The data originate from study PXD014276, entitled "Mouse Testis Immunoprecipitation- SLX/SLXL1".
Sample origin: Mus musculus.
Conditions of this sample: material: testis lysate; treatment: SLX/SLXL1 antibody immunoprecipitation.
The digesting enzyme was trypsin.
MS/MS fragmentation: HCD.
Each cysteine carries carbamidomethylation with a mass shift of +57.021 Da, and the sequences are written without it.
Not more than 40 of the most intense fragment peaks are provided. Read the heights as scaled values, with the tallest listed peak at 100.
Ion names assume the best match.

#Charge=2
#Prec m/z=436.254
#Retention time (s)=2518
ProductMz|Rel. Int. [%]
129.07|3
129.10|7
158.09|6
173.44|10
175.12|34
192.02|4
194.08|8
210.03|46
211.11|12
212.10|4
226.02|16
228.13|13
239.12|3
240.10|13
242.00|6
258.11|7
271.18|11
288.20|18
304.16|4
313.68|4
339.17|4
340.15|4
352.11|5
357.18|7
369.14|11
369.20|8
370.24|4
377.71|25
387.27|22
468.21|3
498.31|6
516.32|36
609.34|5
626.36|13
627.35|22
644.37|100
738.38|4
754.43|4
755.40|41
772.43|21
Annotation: 175.12 is y1; 288.20 is y2; 387.27 is y3; 516.32 is y4; 644.37 is y5; 772.43 is y6; 228.13 is b2; 158.09 is y1-NH3; 271.18 is y2-NH3; 370.24 is y3-NH3; 498.31 is y4-H2O; 626.36 is y5-H2O; 627.35 is y5-NH3; 313.68 is y5-H2O^2+; 754.43 is y6-H2O; 755.40 is y6-NH3; 377.71 is y6-H2O^2+; 211.11 is b2-NH3; 339.17 is b3-NH3; 468.21 is b4-NH3; 240.10 is internal QE-H2O; 258.11 is internal QE; 357.18 is internal QEV
Possible identities:
1. VQQEVLR	firm, 99%
Modifications: none | Calculated monoisotopic mass: 870.4923 Da | Bonds covered: 6 of 6 | Source protein: Pericentrin (Pcnt, P48725) | Residues: 2271-2277 | Organism: Mus musculus | Order taken from the database: none